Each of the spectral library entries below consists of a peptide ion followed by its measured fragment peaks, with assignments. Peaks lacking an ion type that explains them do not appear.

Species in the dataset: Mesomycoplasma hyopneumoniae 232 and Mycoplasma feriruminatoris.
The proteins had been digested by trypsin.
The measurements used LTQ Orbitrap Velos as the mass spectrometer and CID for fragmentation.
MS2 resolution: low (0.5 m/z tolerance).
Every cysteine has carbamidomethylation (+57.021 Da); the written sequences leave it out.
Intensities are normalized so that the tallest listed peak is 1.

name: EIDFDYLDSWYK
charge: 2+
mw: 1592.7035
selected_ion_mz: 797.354
mass: [310.15,340.21,358.23,477.34,487.28,496.28,583.37,584.40,602.27,603.28,618.99,620.30,680.41,698.38,699.37,765.35,766.32,811.45,812.45,878.40,896.43,897.55,974.53,975.55,1011.54,1012.58,1071.50,1080.50,1089.55,1090.58,1098.42,1236.59,1237.67,1351.68,1352.74,1429.71]
I: [0.09,0.12,0.04,0.04,0.17,0.12,0.42,0.18,0.55,0.14,0.08,0.07,0.06,1.00,0.29,0.43,0.11,0.83,0.31,0.17,0.13,0.04,0.84,0.37,0.07,0.03,0.07,0.06,0.77,0.42,0.04,0.16,0.12,0.46,0.33,0.05]
ann: ["y2+","b3-H2O+","b3+","a4+","b4-H2O+","y3+","y4+","y4+ 13C","b5-H2O+","b5-H2O+ 13C","y9++","b5+","y5-H2O+","y5+","y5+ 13C","b6-H2O+","b6-H2O+ 13C","y6+","y6+ 13C","b7-H2O+","b7+","b7+ 13C","y7+","y7+ 13C","b8+","b8+ 13C","y8-H2O+","b9-H2O+","y8+","y8+ 13C","b9+","y9+","y9+ 13C","y10+","y10+ 13C","b11-H2O+"]
How sure: 90%